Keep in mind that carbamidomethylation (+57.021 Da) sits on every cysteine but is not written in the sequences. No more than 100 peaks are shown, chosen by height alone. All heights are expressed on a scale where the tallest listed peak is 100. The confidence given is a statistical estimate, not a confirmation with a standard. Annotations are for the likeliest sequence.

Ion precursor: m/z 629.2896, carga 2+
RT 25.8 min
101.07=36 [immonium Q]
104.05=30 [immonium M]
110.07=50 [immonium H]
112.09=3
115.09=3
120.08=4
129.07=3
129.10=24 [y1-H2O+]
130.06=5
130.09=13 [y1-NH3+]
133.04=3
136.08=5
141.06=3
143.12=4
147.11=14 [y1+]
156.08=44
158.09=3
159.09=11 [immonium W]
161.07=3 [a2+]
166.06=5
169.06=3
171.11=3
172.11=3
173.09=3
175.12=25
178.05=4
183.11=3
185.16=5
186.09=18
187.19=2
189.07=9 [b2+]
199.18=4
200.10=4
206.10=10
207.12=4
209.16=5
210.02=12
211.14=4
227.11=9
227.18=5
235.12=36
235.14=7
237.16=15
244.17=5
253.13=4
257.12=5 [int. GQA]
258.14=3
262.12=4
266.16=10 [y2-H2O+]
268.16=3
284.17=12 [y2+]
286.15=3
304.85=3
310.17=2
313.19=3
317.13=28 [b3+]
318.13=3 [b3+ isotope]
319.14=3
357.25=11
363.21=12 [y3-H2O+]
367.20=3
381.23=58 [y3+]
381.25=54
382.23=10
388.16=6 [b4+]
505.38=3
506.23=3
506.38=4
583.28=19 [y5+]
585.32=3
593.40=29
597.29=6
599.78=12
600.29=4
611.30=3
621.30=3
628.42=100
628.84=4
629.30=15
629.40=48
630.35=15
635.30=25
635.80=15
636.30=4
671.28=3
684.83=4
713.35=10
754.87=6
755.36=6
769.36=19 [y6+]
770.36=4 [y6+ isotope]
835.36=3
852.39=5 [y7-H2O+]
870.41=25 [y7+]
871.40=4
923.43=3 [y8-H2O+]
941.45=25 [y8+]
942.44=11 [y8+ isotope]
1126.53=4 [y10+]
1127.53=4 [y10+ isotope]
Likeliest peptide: MGQATWSDPHK
P(correct): 99%
Mods: none; Chemical formula: C54H80N16O17S; Mass error: +3.1 ppm; Bond coverage: 9 of 10; Protein's organism: Homo sapiens; Measured neutral mass: 1256.565 Da; Order not shown by the fragments: S7-D8

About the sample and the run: Species: Homo sapiens. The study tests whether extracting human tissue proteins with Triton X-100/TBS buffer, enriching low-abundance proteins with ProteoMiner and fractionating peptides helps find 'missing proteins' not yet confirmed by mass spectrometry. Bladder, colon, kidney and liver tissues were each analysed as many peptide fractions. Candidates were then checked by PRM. Recorded for this sample: material: liver tissue; method: LC-MS/MS, Q Exactive HF. Tandem mass spectra were obtained by HCD.